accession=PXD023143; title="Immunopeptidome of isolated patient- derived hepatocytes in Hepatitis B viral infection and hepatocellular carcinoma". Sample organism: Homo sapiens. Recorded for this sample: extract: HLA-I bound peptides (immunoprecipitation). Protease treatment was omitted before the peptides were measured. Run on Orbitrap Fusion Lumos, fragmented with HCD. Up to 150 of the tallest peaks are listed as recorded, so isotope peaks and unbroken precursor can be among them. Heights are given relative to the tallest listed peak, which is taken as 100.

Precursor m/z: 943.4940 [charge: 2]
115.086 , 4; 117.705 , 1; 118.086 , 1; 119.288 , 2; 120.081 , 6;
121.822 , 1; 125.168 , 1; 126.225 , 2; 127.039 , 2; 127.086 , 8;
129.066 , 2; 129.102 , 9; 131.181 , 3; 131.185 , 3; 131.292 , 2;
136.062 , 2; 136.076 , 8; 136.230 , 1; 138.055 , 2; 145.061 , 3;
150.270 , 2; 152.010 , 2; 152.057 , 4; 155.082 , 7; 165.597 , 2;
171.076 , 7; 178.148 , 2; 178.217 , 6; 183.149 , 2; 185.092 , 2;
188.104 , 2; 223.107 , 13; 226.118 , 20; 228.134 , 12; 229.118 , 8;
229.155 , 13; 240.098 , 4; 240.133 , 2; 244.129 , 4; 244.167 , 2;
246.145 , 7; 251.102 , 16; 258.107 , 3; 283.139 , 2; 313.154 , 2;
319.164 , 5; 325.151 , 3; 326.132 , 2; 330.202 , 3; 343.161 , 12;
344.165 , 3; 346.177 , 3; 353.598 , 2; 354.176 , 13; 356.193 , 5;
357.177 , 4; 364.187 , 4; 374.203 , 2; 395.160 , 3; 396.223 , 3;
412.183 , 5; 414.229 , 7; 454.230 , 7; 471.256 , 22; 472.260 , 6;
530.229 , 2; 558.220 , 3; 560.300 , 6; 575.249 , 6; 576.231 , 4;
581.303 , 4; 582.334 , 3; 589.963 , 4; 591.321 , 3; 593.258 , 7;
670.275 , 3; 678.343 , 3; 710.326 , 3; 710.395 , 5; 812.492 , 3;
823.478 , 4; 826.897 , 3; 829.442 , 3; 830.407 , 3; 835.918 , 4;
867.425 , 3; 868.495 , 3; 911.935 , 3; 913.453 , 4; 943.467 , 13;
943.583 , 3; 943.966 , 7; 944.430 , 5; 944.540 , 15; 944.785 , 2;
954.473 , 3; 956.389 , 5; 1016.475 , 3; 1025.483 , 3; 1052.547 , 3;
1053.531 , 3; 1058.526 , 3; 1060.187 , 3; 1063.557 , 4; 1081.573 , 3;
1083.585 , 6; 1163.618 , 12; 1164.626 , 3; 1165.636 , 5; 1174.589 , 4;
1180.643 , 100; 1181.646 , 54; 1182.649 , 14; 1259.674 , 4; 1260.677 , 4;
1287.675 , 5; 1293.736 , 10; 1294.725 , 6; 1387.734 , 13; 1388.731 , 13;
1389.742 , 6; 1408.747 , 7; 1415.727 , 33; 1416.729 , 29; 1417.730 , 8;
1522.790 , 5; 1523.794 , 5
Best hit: SYLNDLPSQRIQPQQV
Confidence in the match: 99%
Modifications: none | Mass error: +2.2 ppm | Bonds covered: 13 of 15 | Protein: Peroxisomal acyl-coenzyme A oxidase 1 (ACOX1, Q15067) | Organism: Homo sapiens | Order not shown by the fragments: S1-Y2, S8-Q9
Fragment annotation: 118.09: y1, 246.15: y2, 374.20: y3, 471.26: y4, 868.50: y7, 1083.59: y9, 1180.64: y10, 1293.74: y11, 1408.75: y12, 1522.79: y13, 251.10: b2, 364.19: b3, 593.26: b5, 1174.59: b10, 1287.68: b11, 1415.73: b12, 228.13: y2-H2O, 229.12: y2-NH3, 356.19: y3-H2O, 357.18: y3-NH3, 454.23: y4-NH3, 1163.62: y10-NH3, 346.18: b3-H2O, 575.25: b5-H2O, 576.23: b5-NH3, 223.11: a2, 1259.67: a11, 1387.73: a12, 185.09: int. PS, 226.12: int. QP, 343.16: int. LND, 354.18: int. QPQ, 582.33: int. PSQRI, 710.40: int. PSQRIQ, 136.08: imm(Y), 344.17: int. LND isotope, 472.26: y4 isotope, 1164.63: y10-NH3 isotope, 1165.64: y10-NH3 2nd isotope, 1181.65: y10 isotope, 1182.65: y10 2nd isotope, 1260.68: a11 isotope, 1388.73: a12 isotope, 1389.74: a12 2nd isotope, 1416.73: b12 isotope, 1417.73: b12 2nd isotope, 1523.79: y13 isotope